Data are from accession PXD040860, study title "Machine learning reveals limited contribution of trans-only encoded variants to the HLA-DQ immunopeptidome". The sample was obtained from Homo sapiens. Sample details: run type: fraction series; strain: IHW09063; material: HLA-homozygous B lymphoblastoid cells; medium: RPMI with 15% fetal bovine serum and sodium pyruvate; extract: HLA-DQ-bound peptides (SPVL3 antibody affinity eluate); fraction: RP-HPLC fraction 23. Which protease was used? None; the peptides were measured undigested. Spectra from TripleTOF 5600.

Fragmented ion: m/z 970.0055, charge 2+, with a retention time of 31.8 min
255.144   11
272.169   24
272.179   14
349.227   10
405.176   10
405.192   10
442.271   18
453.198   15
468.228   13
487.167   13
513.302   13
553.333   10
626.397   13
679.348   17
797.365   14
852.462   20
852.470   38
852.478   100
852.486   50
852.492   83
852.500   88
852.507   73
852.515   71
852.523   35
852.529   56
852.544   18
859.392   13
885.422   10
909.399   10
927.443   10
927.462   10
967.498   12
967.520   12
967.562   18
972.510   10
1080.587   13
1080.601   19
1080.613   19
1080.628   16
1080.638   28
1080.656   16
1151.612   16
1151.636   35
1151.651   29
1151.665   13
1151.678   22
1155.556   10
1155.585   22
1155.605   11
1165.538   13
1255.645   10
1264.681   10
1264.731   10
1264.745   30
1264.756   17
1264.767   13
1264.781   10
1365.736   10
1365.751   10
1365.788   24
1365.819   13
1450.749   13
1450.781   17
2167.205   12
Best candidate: DSQDQTLALDPELAGIPR (90%)
Modified residues: none
Molecular formula: C82H135N23O31
Calculated mass: 1937.9694 Da
Precursor error: +13.9 ppm
Intensity explained: 19%
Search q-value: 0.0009
Protein match: Semaphorin-4A (SEMA4A, Q9H3S1)
Taxon: Homo sapiens
Neutral mass: 1937.996 Da
Order taken from the database: D1-Q5, P11-E12, G15-I16, P17-R18
Fragment ions:
255.144   11 (y2-NH3)
272.169   24 (y2)
272.179   14 (n/a)
349.227   10 (n/a)
405.176   10 (n/a)
405.192   10 (n/a)
442.271   18 (y4)
453.198   15 (n/a)
468.228   13 (n/a)
487.167   13 (n/a)
513.302   13 (y5)
553.333   10 (n/a)
626.397   13 (y6)
679.348   17 (n/a)
797.365   14 (n/a)
852.462   20 (n/a)
852.470   38 (n/a)
852.478   100 (n/a)
852.486   50 (n/a)
852.492   83 (y8)
852.500   88 (n/a)
852.507   73 (n/a)
852.515   71 (n/a)
852.523   35 (n/a)
852.529   56 (n/a)
852.544   18 (n/a)
859.392   13 (b8)
885.422   10 (n/a)
909.399   10 (n/a)
927.443   10 (n/a)
927.462   10 (n/a)
967.498   12 (n/a)
967.520   12 (y9)
967.562   18 (n/a)
972.510   10 (n/a)
1080.587   13 (n/a)
1080.601   19 (y10)
1080.613   19 (n/a)
1080.628   16 (n/a)
1080.638   28 (n/a)
1080.656   16 (n/a)
1151.612   16 (n/a)
1151.636   35 (y11)
1151.651   29 (n/a)
1151.665   13 (n/a)
1151.678   22 (n/a)
1155.556   10 (n/a)
1155.585   22 (n/a)
1155.605   11 (n/a)
1165.538   13 (n/a)
1255.645   10 (n/a)
1264.681   10 (n/a)
1264.731   10 (y12)
1264.745   30 (n/a)
1264.756   17 (n/a)
1264.767   13 (n/a)
1264.781   10 (n/a)
1365.736   10 (n/a)
1365.751   10 (n/a)
1365.788   24 (y13)
1365.819   13 (n/a)
1450.749   13 (n/a)
1450.781   17 (n/a)
2167.205   12 (n/a)